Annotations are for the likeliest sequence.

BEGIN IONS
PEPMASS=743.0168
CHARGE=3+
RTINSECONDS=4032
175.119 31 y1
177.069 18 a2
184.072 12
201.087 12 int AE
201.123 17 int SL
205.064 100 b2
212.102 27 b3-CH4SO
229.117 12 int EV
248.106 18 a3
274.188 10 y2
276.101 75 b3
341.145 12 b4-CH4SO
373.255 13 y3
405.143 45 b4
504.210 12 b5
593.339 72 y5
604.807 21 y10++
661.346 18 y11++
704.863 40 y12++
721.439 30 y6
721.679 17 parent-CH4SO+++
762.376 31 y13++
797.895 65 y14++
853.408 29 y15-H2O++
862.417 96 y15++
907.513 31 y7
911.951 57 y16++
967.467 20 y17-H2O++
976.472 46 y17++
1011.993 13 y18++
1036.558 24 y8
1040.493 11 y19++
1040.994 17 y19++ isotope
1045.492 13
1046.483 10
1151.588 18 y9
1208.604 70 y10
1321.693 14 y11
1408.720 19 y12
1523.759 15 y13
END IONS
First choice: M[Oxidation]GAEVEADSLGDEWKGYVVR
Conf.: very high
Mods: oxidation on M1; Theoretical neutral mass: 2226.0263 Da; Precursor error: +1.0 ppm; Intensity explained: 97%; Order not shown by the fragments: G16-Y17

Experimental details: The biological material was derived from Nasonia vitripennis. Enzymatic digestion was performed using trypsin. Acquisition instrument: Q Exactive HF.